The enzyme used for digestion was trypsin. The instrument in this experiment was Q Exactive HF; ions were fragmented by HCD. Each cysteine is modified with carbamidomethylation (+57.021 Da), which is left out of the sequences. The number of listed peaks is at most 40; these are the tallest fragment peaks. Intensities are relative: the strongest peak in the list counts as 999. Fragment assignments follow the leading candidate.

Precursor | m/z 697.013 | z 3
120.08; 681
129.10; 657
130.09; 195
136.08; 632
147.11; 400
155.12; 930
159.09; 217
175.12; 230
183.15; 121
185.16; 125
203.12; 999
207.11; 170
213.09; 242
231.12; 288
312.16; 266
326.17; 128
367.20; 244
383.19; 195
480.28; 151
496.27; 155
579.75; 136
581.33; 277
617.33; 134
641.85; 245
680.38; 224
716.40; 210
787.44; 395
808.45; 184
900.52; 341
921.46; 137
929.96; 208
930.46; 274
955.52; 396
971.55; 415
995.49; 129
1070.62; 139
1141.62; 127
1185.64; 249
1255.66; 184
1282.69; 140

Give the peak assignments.
immonium F = 120.08, y1-H2O = 129.10, y1-NH3 = 130.09, immonium Y = 136.08, y1 = 147.11, a2 = 203.12, b2 = 231.12, y3 = 367.20, y4 = 480.28, y5 = 581.33, y7 = 808.45, y17-NH3++ = 921.46, y17++ = 929.96, y17++ M+1 = 930.46, y8 = 955.52, y18++ = 995.49, y10 = 1141.62, y11 = 1255.66

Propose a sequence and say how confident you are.
VMDGTDSKNSVFQVTLGYK
Match confidence: 0.99